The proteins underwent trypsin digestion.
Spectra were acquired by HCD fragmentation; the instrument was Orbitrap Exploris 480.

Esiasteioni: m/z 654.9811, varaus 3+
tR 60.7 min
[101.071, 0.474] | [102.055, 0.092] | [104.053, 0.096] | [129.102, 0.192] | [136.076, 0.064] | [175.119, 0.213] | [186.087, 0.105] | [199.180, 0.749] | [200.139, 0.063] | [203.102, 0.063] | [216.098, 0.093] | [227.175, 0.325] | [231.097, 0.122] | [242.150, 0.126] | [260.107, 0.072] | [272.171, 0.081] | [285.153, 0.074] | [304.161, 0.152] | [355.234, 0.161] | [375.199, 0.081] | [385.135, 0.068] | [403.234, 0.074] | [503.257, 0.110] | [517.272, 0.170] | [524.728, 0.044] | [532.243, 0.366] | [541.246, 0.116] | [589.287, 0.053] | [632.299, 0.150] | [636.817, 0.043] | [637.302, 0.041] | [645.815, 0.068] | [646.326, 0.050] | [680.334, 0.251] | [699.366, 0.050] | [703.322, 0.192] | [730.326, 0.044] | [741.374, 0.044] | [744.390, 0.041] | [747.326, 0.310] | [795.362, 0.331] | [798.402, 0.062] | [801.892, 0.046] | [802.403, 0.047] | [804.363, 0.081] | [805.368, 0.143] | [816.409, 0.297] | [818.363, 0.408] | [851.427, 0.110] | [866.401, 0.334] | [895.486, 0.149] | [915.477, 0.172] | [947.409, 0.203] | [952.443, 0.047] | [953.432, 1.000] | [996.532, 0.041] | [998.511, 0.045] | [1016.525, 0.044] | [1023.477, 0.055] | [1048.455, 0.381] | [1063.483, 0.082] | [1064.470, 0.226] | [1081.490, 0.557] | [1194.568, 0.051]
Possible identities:
1. AKSEATDLVTEADEQAER (99%)
Modified residues: none
Elemental formula: C79H131N23O35
Error: +1.9 ppm
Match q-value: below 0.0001
Assigned peaks: 101.071 immonium Q; 102.055 immonium E; 175.119 y1+; 200.139 b2+; 304.161 y2+; 375.199 y3+; 503.257 y4+; 524.728 y9++; 632.299 y5+; 703.322 b7+; 730.326 y13-NH3++; 747.326 y6+; 798.402 b8-H2O+; 816.409 b8+; 818.363 y7+; 915.477 b9+; 947.409 y8+; 998.511 b10-H2O+; 1016.525 b10+; 1048.455 y9+
Probable second peptide in the scan: LLQSADYNVER, charge 2, m/z 654.33; its peaks: 227.175 b2+; 355.234 b3+; 517.272 y4+; 680.334 y5+; 795.362 y6+; 866.401 y7+; 953.432 y8+; 1081.490 y9+; 1194.568 y10+